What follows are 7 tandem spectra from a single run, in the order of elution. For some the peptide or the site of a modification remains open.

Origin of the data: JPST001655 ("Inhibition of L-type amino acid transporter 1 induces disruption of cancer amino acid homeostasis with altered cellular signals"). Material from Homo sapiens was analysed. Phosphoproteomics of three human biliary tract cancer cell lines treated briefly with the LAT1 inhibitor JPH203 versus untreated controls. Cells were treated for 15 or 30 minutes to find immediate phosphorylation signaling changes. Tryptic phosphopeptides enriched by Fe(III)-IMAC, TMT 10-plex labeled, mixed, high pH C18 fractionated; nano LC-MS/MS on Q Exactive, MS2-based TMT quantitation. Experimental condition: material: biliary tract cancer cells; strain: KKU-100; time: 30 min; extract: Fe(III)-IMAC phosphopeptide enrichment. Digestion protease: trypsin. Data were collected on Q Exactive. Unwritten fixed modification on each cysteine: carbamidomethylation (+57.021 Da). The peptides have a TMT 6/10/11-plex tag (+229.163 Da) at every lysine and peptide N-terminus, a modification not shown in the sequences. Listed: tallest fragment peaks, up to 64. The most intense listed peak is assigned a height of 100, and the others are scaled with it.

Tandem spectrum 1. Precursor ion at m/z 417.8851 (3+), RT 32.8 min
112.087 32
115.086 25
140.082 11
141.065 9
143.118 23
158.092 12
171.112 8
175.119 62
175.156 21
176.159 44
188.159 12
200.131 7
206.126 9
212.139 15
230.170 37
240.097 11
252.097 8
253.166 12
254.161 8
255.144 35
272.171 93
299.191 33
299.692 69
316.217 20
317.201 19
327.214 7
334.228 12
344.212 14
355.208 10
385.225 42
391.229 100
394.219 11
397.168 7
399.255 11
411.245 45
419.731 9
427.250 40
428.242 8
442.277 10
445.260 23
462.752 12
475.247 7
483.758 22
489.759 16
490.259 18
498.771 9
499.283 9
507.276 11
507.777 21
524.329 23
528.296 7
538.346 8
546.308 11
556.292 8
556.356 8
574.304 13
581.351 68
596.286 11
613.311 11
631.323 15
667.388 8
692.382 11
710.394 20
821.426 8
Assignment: S(+79.97)QERGPLR
Match confidence: 0.70
Lower-ranked matches: S(+79.97)QERGLPR, 0.30
The peaks leave doubt about the order of one residue pair.
What each peak is under the best match: 112.09 imm R-NH3; 158.09 y1-NH3+; 175.12 y1+; 200.13 y5+++; 230.17 intact tag; 299.69 y5++; 355.21 y6-H2O++; 385.23 p-H3PO4+++; 397.17 b1+; 419.73 y7-NH3++; 427.25 b2-H3PO4+; 428.24 y7++; 442.28 y4+; 556.29 b3-H3PO4+; 581.35 y5-NH3+; 710.39 y6-NH3+

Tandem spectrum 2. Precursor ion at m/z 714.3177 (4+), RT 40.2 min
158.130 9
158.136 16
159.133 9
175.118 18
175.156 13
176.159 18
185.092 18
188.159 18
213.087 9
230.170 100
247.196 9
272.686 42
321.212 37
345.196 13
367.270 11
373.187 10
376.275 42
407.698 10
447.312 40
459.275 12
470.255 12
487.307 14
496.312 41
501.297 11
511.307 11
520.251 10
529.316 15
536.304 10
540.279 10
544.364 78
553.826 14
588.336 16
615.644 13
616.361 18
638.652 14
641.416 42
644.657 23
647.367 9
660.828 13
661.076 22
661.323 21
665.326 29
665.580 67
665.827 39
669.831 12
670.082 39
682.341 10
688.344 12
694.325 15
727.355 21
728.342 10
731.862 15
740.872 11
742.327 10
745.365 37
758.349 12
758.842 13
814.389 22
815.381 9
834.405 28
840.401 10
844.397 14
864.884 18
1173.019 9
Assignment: RRQSSDS(+79.97)CS(+79.97)EEPDSTTPPAK as its M+1 isotope
Match confidence: 0.10
Lower-ranked matches: RRQSS(+79.97)DSCS(+79.97)EEPDSTTPPAK as its M+1 isotope, 0.10; RRQSSDSCSEEPDS(+79.97)TT(+79.97)PPAK as its M+1 isotope, 0.10; RRQSS(+79.97)DS(+79.97)CSEEPDSTTPPAK as its M+1 isotope, 0.10
Positional isomers that this scan does not fully resolve.
What each peak is under the best match: 230.17 intact tag; 272.69 y3++; 321.21 y4++; 376.28 y1+; 447.31 y2+; 544.36 y3+; 641.42 y4+; 815.38 y13-H3PO4++

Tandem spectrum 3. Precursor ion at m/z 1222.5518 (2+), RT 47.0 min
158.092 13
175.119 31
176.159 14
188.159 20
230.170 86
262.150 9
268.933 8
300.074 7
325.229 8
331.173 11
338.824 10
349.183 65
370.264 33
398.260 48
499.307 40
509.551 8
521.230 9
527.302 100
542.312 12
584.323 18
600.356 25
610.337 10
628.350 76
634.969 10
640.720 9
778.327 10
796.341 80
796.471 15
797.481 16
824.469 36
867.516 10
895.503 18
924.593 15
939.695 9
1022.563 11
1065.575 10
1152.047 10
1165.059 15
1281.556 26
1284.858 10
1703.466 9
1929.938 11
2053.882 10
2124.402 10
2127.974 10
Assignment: PAETPVATS(+79.97)PTATDSTSGDSSR
Match confidence: 0.85
Lower-ranked matches: PAETPVAT(+79.97)SPTATDSTSGDSSR, 0.15
Positional isomers that this scan does not fully resolve.
Intensity explained: 76%; Protein's organism: Homo sapiens
What each peak is under the best match: 158.09 y1-NH3+; 175.12 y1+; 230.17 intact tag; 262.15 y2+; 331.17 y3-H2O+; 349.18 y3+; 370.26 a2+; 398.26 b2+; 499.31 a3+; 521.23 y5+; 527.30 b3+; 600.36 a4+; 610.34 b4-H2O+; 628.35 b4+; 778.33 y8-H2O+; 796.34 y8+; 796.47 a6+; 797.48 a6+ isotope; 824.47 b6+; 867.52 a7+; 895.50 b7+; 1065.58 b9-H3PO4+; 1281.56 y13+

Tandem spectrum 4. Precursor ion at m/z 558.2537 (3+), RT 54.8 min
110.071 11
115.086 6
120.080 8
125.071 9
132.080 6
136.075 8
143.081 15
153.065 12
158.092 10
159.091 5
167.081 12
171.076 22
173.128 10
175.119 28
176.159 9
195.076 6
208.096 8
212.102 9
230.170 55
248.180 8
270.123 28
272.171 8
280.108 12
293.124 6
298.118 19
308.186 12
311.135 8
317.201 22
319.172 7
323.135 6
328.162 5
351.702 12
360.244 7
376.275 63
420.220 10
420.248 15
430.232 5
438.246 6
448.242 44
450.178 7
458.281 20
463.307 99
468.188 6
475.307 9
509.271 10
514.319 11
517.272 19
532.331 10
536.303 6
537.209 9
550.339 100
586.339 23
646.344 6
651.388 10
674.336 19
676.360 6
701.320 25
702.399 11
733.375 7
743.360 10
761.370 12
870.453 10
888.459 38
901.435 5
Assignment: SMPESLDS(+79.97)PTSGR
Match confidence: 0.99
Intensity explained: 29%; Protein's organism: Homo sapiens
What each peak is: 158.09 y1-NH3+; 175.12 y1+; 230.17 intact tag; 317.20 b1+; 319.17 y3+; 420.22 y4+; 420.25 a2+; 430.23 b2-H2O+; 448.24 b2+; 517.27 y5+; 646.34 a4+; 674.34 b4+; 701.32 y7-H3PO4+; 733.38 a5+; 743.36 b5-H2O+; 761.37 b5+; 901.44 y9-H3PO4+

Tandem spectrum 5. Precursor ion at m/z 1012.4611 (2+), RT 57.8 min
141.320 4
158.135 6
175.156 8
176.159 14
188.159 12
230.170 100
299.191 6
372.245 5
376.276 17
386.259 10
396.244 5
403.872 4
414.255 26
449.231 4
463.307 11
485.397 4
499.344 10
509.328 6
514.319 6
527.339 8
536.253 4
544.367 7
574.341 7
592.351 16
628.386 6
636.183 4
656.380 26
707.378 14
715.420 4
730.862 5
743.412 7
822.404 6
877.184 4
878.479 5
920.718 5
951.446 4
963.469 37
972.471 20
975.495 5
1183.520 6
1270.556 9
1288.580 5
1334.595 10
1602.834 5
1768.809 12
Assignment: PSIESYS(+79.97)EDDESK
Match confidence: 0.98
Intensity explained: 70%; Protein's organism: Homo sapiens
What each peak is: 230.17 intact tag; 376.28 y1+; 386.26 a2+; 396.24 b2-H2O+; 414.26 b2+; 463.31 y2+; 499.34 a3+; 509.33 b3-H2O+; 527.34 b3+; 574.34 y3-H2O+; 592.35 y3+; 628.39 a4+; 656.38 b4+; 707.38 y4+; 715.42 a5+; 743.41 b5+; 822.40 y5+; 951.45 y6+; 963.47 p-H3PO4++; 975.50 b7-H3PO4+; 1183.52 y8-H3PO4+; 1270.56 y9-H3PO4+; 1334.60 b10-H3PO4+

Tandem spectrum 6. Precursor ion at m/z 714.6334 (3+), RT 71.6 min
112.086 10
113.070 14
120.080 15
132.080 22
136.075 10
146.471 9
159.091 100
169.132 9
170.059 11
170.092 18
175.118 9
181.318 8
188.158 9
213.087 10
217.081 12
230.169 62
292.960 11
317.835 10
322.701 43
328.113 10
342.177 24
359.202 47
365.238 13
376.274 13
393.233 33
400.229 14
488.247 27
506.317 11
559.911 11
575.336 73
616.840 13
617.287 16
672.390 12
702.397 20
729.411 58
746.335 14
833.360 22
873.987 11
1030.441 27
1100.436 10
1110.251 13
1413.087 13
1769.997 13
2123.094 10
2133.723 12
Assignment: YLS(+79.97)PGWGS(+79.97)ASEEEPSR as its M+1 isotope
Match confidence: 0.95
Intensity explained: 62%; Protein's organism: Homo sapiens
What each peak is: 112.09 imm R-NH3; 136.08 imm Y; 159.09 imm W; 175.12 y1+; 217.08 internal SE; 230.17 intact tag; 342.18 y3-NH3+; 359.20 y3+; 365.24 a1+; 393.23 b1+; 488.25 y4+; 506.32 b2+; 575.34 b3-H3PO4+; 617.29 y5+; 672.39 b4-H3PO4+; 729.41 b5-H3PO4+; 746.34 y6+; 833.36 y7+; 1030.44 y10-H3PO4+

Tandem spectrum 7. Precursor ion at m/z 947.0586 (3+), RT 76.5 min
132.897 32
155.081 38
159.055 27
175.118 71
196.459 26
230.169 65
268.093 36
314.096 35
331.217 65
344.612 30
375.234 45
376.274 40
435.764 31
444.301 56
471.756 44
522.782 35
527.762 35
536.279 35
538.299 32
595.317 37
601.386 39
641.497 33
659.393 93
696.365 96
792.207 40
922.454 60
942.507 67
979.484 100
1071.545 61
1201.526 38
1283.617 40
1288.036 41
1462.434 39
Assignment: TITNVS(+79.97)DEVS(+79.97)S(+79.97)EEGPETGYSLR
Match confidence: 0.95
Intensity explained: 57%; Protein's organism: Homo sapiens
What each peak is: 155.08 internal GP; 175.12 y1+; 230.17 intact tag; 331.22 b1+; 375.23 y3+; 444.30 b2+; 538.30 y4+; 595.32 y5+; 659.39 b4+; 696.37 y6+; 922.45 y8+; 942.51 b7-H3PO4+; 979.48 y9+; 1071.55 b8-H3PO4+